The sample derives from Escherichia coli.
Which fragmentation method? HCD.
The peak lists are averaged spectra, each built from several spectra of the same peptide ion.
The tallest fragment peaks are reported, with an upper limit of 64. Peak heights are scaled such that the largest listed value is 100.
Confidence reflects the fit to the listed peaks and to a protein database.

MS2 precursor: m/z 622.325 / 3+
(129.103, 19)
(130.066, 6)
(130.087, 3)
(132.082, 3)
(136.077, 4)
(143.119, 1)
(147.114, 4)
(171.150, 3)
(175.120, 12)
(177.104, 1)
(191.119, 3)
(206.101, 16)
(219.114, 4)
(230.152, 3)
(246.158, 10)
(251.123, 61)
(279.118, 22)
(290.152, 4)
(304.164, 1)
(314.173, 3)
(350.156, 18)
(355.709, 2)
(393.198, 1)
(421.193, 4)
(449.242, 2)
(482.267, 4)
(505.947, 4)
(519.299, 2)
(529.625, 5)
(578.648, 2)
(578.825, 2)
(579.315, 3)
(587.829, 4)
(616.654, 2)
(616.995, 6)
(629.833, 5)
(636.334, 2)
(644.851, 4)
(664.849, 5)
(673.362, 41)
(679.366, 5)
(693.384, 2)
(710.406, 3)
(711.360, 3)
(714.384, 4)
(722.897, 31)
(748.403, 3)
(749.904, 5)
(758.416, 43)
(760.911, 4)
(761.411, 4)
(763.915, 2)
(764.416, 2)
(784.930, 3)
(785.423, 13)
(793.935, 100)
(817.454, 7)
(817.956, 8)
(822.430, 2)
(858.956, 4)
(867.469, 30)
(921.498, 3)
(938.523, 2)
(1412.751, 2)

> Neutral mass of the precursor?
By the relation M = (m/z − 1.00728) × 3, M is 1863.953 Da.

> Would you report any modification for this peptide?
No.

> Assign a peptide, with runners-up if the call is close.
MFAAVGNHVVELHRER
P(correct): 99%

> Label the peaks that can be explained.
- y14(2+), 793.94
- a2, 251.12
- y13(2+), 758.42
- y11(2+), 673.36
- y12(2+), 722.90
- y15(2+), 867.47
- b2, 279.12
- b3, 350.16
- y14-17(2+), 785.42
- y1, 175.12
- y13-17(2+), 749.90
- y14(3+), 529.63
- y11-17(2+), 664.85
- internal-FAA, 290.15
- y9(2+), 587.83
- b4, 421.19
- y13(3+), 505.95
- y10(2+), 644.85
- y12-17(2+), 714.38
- internal-FA, 219.11
- y15-17(2+), 858.96
- y5, 710.41
- internal-FA-28, 191.12
- y14-18(2+), 784.93
- y4-18, 579.32
- y7-17, 921.50
- precursor-17(3+), 616.65
- y9-18(2+), 578.83
- y7, 938.52
- y15(3+), 578.65
- y6-17, 822.43
- y8(2+), 519.30
- y5(2+), 355.71
- y10-17(2+), 636.33
- y5-17, 693.38
- a4, 393.20
- y2, 304.16